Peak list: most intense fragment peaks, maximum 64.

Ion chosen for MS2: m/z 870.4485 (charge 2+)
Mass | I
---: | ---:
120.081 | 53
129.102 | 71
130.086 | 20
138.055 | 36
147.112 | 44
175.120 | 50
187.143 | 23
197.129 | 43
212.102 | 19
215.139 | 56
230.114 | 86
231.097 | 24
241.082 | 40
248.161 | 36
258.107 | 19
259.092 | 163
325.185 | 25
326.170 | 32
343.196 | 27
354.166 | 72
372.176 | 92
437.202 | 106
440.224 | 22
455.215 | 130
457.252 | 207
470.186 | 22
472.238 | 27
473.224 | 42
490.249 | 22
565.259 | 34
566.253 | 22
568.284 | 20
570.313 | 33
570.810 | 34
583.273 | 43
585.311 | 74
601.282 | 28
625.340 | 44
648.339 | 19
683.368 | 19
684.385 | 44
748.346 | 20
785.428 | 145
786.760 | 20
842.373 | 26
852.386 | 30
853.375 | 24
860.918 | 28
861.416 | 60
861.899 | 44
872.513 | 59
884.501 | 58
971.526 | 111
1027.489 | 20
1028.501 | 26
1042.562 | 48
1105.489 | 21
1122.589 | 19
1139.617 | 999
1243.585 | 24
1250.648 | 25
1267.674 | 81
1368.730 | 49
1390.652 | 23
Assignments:
ion	m/z
y1	175.120
y4	457.252
y5	585.311
y6	684.385
y7	785.428
y8	884.501
y9	971.526
y10	1042.562
y11	1139.617
y11^2	570.313
y12	1267.674
y13	1368.730
b2	259.092
b3	372.176
b4	473.224
b5	601.282
y4-17	440.224
y5-17	568.284
y11-17	1122.589
y12-17	1250.648
y12-18^2	625.340
b2-18	241.082
b3-18	354.166
b4-18	455.215
b5-18	583.273
a2	231.097
internal-LT-28	187.143
internal-LT-18	197.129
internal-TQ-18	212.102
internal-LT	215.139
internal-TQ	230.114
internal-VQP	325.185
internal-LTQ	343.196
internal-Q(+0.98)LTQ	472.238
y11^2 iso1	570.810
Candidates, best first: {"EQ(+0.98)LTQPASVTVQPGQR": "confident"}
Share of listed intensity explained: 75% | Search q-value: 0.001 | Precursor neutral mass: 1738.882 Da

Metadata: Sample source (organism): Dicentrarchus labrax. Sample details: material: blood serum. Proteins were cut into peptides with trypsin. Run on Orbitrap Exploris 480.